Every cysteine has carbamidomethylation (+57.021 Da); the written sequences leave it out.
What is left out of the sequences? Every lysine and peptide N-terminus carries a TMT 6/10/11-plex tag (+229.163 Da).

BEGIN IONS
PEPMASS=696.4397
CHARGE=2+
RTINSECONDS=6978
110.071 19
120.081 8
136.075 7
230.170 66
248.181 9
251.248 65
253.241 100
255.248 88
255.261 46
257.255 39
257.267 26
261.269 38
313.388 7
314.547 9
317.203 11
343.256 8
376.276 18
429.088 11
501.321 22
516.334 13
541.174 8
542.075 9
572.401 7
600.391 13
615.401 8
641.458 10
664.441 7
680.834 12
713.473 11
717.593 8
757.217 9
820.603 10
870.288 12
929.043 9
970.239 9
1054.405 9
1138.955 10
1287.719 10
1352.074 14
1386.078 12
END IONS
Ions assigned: y1 (376.276) | b1 (317.203) | b3 (501.321) | b4 (600.391) | b5 (713.473) | y3-CH4SO (516.334) | y4-CH4SO (615.401) | prec-CH4SO^2+ (664.441) | intact tag (230.170)
Likeliest peptide: SIAVLVM[+15.9949]GK, probability 0.90
Formula: C57[13C]8H116N12[15N]2O16S; Matched intensity: 21%; Bonds covered: 5 of 8; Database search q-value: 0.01; Source protein: Hexose-6-phosphate dehydrogenase (glucose 1-dehydrogenase) (A0A3Q2CHZ9); Protein's organism: Cyprinodon variegatus; Observed mass: 1390.865 Da; Stretches of unproven order: I2-A3, V6-G8

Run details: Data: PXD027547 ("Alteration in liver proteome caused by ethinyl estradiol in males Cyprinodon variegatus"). Material from Cyprinodon variegatus was analysed. The sample: run type: fraction series; material: liver; sex: male; TMT mix: 5 ethinyl estradiol 100 ng/L pools and 5 solvent control (DMSO) pools; time: 7 days exposure. The protease used was trypsin. MS/MS acquired on LTQ Orbitrap Elite.